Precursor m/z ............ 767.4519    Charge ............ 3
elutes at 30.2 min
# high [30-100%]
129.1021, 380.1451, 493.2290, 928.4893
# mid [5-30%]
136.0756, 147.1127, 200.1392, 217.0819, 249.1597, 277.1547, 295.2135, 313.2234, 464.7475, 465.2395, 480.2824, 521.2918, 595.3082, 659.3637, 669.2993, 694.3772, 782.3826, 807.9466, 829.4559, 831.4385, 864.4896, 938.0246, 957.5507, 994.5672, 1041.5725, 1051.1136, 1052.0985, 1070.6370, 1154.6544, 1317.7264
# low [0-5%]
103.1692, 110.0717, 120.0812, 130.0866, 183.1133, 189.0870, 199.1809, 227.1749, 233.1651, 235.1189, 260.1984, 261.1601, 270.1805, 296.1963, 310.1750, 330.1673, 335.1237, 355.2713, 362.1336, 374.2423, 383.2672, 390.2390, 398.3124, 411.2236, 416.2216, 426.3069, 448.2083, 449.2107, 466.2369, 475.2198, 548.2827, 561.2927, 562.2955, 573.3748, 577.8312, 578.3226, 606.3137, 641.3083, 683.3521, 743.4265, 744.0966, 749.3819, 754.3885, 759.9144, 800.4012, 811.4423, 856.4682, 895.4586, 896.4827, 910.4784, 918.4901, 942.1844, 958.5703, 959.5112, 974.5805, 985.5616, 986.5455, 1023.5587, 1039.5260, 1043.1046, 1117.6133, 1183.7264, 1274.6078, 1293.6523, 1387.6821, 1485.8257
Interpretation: AKILFLESNTLLKPAIHTYK (firm)
Chemical formula: C109H178N26O28
Calculated monoisotopic mass: 2299.3304 Da
Precursor mass error: +1.5 ppm
Explained intensity: 33%
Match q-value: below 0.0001
Taxon: Akkermansia muciniphila
Precursor neutral mass: 2299.334 Da
Annotation:
y1 +K	147.11
y2 +Y	310.18
y3 +T	411.22
y4 +H	548.28
y7 +PAI	829.46
y8 +K	957.55
y9 +L	1070.64
y10 +L	1183.73
y13^2+ +SNT	743.43
y14^2+ +E	807.95
y15^2+ +L	864.49
y16^2+ +F	938.02
y17^2+ +L	994.57
y18^2+ +I	1051.11
b2 +AK	200.14
b3 +I	313.22
b4 +L	426.31
b5 +F	573.37
b10	1117.61
y1-H2O	129.10
y1-NH3	130.09
y7-H2O	811.44
y17-H2O^2+	985.56
b2-NH3	183.11
b3-H2O	295.21
b3-NH3	296.20
a4	398.31
LES internal	330.17
KIL internal	355.27
ILF internal	374.24
PAIHTY internal	683.35
imm H	110.07
imm F	120.08
imm Y	136.08

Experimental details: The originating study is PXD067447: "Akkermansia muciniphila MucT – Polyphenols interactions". Taxon: Akkermansia muciniphila ATCC BAA-835. Proteins were cut into peptides with trypsin. How were the spectra acquired? On Orbitrap Exploris 480, using HCD.